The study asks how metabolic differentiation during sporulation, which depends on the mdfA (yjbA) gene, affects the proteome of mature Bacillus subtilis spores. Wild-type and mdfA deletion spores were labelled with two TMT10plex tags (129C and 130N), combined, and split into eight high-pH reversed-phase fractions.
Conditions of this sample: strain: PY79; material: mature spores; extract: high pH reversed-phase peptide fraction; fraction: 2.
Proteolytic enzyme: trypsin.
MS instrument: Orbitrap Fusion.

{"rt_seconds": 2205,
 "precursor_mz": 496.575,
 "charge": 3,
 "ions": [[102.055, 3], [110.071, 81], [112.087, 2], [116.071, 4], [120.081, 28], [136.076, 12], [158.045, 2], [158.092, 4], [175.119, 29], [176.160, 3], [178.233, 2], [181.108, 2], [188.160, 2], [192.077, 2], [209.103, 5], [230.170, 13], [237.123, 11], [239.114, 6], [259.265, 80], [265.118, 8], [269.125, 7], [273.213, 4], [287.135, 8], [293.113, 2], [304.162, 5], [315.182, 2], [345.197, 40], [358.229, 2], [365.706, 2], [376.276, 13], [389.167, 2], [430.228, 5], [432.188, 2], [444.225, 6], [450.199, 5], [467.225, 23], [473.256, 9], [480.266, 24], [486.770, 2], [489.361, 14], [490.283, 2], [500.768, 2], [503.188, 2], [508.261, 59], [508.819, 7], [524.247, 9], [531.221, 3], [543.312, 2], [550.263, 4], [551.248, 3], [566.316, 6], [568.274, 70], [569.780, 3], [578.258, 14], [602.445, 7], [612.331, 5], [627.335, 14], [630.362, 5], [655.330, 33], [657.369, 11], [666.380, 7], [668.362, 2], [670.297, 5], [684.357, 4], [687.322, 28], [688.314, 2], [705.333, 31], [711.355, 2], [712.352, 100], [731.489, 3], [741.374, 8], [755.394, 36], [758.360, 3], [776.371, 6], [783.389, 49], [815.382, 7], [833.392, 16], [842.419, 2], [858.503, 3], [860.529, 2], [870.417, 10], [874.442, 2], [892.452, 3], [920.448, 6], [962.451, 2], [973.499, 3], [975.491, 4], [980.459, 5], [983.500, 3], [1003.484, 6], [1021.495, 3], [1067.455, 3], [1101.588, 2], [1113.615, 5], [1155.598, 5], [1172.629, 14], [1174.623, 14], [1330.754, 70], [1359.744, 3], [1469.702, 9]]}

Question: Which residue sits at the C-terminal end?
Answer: Residue: arginine (R).

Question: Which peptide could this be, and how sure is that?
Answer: [TMT6plex]-DYFGAHTYER, probability 99%

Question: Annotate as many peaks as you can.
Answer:
102.055: immonium E
110.071: immonium H
112.087: immonium R-NH3
120.081: immonium F
136.076: immonium Y
158.092: y1-NH3
175.119: y1
181.108: internal-AH-CO
209.103: internal-AH
230.170: tag ion
237.123: internal-TY-CO
239.114: internal-HT
265.118: internal-TY
287.135: y2-NH3
293.113: internal-YE
304.162: y2
345.197: b1
450.199: y3-NH3
467.225: y3
480.266: a2
508.261: b2
531.221: internal-HTYE
550.263: y4-H2O
551.248: y4-NH3
568.274: y4
627.335: a3
655.330: b3
684.357: a4
687.322: y5-H2O
705.333: y5
712.352: b4
755.394: a5
758.360: y6-H2O
776.371: y6
783.389: b5
815.382: y7-H2O
833.392: y7
892.452: a6
920.448: b6
962.451: y8-H2O
980.459: y8
1003.484: b7-H2O
1021.495: b7
Likely interfering peptide: [TMT6plex]-GADREELLK[TMT6plex] [z=3] - b2 358.229, y1 376.276, b3 473.256, y2 489.361, y3 602.445, y4 731.489, y5 860.529, b8 1113.615